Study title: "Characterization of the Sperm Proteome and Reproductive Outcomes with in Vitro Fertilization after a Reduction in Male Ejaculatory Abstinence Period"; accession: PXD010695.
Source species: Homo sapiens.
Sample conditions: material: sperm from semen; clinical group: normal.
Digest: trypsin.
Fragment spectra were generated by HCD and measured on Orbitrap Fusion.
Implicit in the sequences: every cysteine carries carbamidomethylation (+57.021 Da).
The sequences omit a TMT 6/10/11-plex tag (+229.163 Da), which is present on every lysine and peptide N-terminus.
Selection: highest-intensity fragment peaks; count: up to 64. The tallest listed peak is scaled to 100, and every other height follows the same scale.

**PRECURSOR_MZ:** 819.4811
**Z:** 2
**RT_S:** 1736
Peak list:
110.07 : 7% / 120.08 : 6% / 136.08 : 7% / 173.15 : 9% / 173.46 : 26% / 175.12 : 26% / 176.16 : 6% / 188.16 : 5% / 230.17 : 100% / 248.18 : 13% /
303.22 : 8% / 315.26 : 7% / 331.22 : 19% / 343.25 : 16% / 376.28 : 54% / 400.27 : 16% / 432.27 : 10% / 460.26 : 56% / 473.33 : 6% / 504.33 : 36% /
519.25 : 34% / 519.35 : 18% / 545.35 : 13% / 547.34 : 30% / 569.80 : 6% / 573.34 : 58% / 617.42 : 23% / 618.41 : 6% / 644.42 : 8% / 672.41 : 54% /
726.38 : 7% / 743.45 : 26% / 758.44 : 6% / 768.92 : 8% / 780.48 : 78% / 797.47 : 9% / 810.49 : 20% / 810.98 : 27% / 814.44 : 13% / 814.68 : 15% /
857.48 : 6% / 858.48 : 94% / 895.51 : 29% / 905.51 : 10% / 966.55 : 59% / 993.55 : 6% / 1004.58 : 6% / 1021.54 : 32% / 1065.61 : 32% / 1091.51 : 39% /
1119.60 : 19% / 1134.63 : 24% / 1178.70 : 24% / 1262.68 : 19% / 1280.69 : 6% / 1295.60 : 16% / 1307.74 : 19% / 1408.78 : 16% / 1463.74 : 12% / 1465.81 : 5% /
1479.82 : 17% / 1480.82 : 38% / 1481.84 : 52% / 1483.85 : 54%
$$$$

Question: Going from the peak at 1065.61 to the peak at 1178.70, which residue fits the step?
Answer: The observed gap, 113.09, agrees with the residue mass of leucine or isoleucine (L/I), 113.08.

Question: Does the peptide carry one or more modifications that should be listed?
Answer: None to report.

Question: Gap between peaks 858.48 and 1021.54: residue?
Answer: The interval measures 163.06 and matches tyrosine (Y), residue mass 163.06.

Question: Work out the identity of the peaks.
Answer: y1 = 376.28; y2 = 504.33; y3 = 617.42; y4 = 780.48; y5 = 895.51; y6 = 966.55; y7 = 1065.61; y8 = 1178.70; y9 = 1307.74; b1 = 331.22; b2 = 460.26; b3 = 573.34; b4 = 672.41; b5 = 743.45; b6 = 858.48; b7 = 1021.54; b8 = 1134.63; b9 = 1262.68; a1 = 303.22; a2 = 432.27; a3 = 545.35; a4 = 644.42; a7 = 993.55; Imm-Y = 136.08; whole tag = 230.17

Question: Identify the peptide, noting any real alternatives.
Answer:
1. TELVADYLQK (99%)

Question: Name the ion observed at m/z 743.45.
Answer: m/z 743.45 is due to b5, that is, the first 5 residues (TELVA), charge 1+.